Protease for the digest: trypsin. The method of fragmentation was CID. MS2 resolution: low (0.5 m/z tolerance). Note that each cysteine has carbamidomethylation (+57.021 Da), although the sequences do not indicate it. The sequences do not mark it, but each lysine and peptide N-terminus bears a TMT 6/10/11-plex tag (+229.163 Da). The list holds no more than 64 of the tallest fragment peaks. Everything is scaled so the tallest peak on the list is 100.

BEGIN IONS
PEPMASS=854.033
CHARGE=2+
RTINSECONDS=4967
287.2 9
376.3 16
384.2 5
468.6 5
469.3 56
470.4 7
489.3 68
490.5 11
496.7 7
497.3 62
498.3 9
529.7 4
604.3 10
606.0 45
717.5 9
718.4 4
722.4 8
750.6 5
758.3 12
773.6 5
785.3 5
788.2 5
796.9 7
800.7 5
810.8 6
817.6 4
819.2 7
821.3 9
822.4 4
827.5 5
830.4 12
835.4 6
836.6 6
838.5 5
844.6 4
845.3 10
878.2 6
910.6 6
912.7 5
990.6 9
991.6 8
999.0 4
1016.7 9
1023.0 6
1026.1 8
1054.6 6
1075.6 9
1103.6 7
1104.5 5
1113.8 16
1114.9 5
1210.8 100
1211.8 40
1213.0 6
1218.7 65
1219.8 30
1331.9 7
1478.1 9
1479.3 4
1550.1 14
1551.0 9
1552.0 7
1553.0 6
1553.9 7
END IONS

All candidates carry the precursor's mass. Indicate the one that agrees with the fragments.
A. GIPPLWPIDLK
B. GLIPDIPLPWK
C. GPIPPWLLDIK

Candidate C: GPIPPWLLDIK.

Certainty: high
Peak labels: 376.3 (y1) | 489.3 (y2) | 604.3 (y3) | 717.5 (y4) | 830.4 (y5) | 1016.7 (y6) | 1113.8 (y7) | 1210.8 (y8) | 606.0 (y8++) | 287.2 (b1) | 384.2 (b2) | 497.3 (b3) | 990.6 (b7) | 1103.6 (b8) | 1218.7 (b9) | 1331.9 (b10) | 469.3 (a3) | 845.3 (prec-H2O++) | 490.5 (y2 iso1) | 498.3 (b3 iso1) | 718.4 (y4 iso1) | 1104.5 (b8 iso1) | 1114.9 (y7 iso1) | 1211.8 (y8 iso1) | 1219.8 (b9 iso1)